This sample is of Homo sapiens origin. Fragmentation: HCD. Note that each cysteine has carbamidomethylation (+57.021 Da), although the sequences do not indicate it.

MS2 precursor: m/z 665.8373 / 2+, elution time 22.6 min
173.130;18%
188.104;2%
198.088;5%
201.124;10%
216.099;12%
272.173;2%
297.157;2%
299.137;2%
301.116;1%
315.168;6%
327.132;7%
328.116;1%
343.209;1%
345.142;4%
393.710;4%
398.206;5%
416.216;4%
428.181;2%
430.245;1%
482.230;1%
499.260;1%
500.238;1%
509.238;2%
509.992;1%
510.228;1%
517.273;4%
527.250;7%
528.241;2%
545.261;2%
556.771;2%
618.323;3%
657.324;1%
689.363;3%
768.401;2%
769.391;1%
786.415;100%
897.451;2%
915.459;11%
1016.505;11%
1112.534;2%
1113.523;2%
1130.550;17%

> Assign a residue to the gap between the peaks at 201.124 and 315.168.
Delta = 114.044; match: asparagine (N) (residue mass 114.043).

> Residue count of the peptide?
13 residues in total.

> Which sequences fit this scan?
TVNTEPATSSAPR (high)

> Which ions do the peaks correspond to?
173.130,a2
188.104,internal-NT-CO
198.088,internal-NT-H2O
201.124,b2
216.099,internal-NT
272.173,y2
297.157,b3-H2O
315.168,b3
327.132,internal-NTE-H2O
343.209,y3
345.142,internal-NTE
393.710,y8++
398.206,b4-H2O
416.216,b4
430.245,y4
499.260,y5-H2O
500.238,y10-NH3++
517.273,y5
527.250,b5-H2O
545.261,b5
556.771,y11-H2O++
618.323,y6
657.324,precursor-NH3++
689.363,y7
768.401,y8-H2O
769.391,y8-NH3
786.415,y8
897.451,y9-H2O
915.459,y9
1016.505,y10
1112.534,y11-H2O
1113.523,y11-NH3
1130.550,y11

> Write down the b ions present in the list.
b2, b3, b4 and b5.